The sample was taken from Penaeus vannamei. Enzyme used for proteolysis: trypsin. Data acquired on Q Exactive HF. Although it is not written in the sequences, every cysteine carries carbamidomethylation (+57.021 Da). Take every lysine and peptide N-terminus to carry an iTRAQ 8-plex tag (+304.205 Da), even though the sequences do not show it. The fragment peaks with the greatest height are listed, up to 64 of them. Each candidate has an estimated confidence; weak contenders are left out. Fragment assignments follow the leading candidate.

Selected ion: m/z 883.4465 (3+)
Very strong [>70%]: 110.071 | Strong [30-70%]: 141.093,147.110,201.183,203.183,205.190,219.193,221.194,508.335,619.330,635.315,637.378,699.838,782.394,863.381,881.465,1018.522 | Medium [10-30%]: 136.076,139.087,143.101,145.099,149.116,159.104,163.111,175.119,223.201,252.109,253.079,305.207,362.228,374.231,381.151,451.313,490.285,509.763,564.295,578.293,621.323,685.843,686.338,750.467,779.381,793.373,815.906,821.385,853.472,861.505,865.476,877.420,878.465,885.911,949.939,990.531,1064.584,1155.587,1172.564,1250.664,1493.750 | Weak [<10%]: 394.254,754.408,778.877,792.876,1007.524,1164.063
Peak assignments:
451.313: y(1)
508.335: y(2)
637.378: y(3)
750.467: y(4)
1064.584: y(7)
1250.664: y(8)
1493.750: y(10)
815.906: y(11)^2
362.228: b(1)
490.285: b(2)
619.330: b(3)
782.394: b(4)
881.465: b(5)
1018.522: b(6)
509.763: b(6)^2
1155.587: b(7)
578.293: b(7)^2
635.315: b(8)^2
699.838: b(9)^2
792.876: b(10)^2
821.385: b(11)^2
885.911: b(12)^2
949.939: b(13)^2
861.505: y(5)-17
990.531: y(6)-17
853.472: a(5)
252.109: internal-HN
381.151: internal-HNE
110.071: immonium H
136.076: immonium Y
793.373: b(10)^2 M+1
Suggested sequence: GQEYVHHNEWGEQLEGK, 0.99
Elemental formula: C103[13C]14H174N32[15N]2O36; From protein: Acylamino-acid-releasing enzyme (C7M84_013419, A0A423SW39); Position in protein: 193-209